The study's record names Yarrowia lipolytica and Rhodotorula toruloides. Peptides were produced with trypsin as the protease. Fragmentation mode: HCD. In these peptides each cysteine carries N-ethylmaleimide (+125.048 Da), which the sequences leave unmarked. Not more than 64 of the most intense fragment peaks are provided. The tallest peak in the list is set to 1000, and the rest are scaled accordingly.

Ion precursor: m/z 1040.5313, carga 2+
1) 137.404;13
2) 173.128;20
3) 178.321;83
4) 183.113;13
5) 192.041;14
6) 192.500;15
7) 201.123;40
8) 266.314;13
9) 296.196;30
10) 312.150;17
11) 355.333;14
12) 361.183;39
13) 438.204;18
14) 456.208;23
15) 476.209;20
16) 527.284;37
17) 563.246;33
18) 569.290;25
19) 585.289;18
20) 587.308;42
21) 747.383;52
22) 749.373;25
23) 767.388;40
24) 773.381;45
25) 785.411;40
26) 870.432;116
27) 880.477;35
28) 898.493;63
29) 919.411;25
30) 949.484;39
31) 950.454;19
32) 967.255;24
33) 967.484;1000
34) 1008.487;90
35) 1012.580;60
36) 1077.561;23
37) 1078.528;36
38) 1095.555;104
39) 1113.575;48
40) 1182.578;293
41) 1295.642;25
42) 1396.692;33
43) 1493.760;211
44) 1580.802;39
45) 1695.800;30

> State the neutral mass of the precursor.
2079.048 Da, where the mass equals 2 times (m/z − 1.00728).

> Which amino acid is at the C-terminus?
R = arginine.

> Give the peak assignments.
173.128 = a2, 183.113 = b2-H2O, 201.123 = b2, 296.196 = b3-H2O, 361.183 = y3, 476.209 = y4, 527.284 = internal PTISQ, 563.246 = y5, 569.290 = b6-H2O, 587.308 = b6, 747.383 = y14 2+, 767.388 = b8-H2O, 773.381 = y7, 785.411 = b8, 870.432 = y8, 880.477 = b9-H2O, 898.493 = b9, 949.484 = y9-H2O, 950.454 = y9-NH3, 967.484 = y9, 1078.528 = y10-NH3, 1095.555 = y10, 1113.575 = b11, 1182.578 = y11, 1295.642 = y12, 1396.692 = y13, 1493.760 = y14, 1580.802 = y15, 1695.800 = y16

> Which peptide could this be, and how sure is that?
LSLADSPTISQPPPLSDADR
ID confidence: 99%

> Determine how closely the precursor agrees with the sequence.
With a calculated m/z of 1040.5315, the error comes to -0.2 ppm.

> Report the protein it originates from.
BY PROTMAP: gi|647403113|emb|CDR49271.1| RHTO0S25e00144g1_1 [Rhodosporidium toruloides] (FGENESH: predicted gene_9.427, A0A0K3CL89, Rhodotorula toruloides), residues 401 to 420; the same sequence is also encoded elsewhere (other genes: 1).

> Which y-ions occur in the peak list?
y3, y4, y5, y7, y8, y9, y10, y11, y12, y13, y14, y15 and y16.